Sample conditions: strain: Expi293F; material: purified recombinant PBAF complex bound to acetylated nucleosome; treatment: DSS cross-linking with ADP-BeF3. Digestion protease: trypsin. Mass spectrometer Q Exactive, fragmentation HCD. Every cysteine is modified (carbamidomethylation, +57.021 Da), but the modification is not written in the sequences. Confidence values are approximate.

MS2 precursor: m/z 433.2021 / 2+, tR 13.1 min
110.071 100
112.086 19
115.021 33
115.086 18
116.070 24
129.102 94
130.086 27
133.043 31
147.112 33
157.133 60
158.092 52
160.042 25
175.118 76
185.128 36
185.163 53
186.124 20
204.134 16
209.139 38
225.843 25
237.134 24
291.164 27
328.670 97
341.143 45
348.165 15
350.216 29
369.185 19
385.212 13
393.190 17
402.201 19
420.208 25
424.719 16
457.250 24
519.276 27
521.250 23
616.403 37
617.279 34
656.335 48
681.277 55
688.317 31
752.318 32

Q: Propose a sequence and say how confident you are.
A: LACQAM(+15.99)R 0.99

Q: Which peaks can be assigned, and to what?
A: immonium R-NH3 at 112.086 | immonium C(cam) at 133.043 | a(2) at 157.133 | y(1)-NH3 at 158.092 | y(1) at 175.118 | b(2) at 185.128 | y(5)++ at 341.143 | y(3) at 393.190 | y(4)-CH4SO at 457.250 | y(4) at 521.250 | y(5)-CH4SO at 617.279 | y(5) at 681.277 | y(6)-CH4SO at 688.317 | y(6) at 752.318

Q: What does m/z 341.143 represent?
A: m/z 341.143 is y(5)++: the last 5 residues (CQAMR), charge 2+.

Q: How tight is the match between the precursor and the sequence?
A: The error is -5.7 ppm relative to the theoretical m/z of 433.2046.

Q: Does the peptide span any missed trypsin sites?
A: Missed sites: 0.

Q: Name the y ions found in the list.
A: y1, y3, y4, y5 and y6.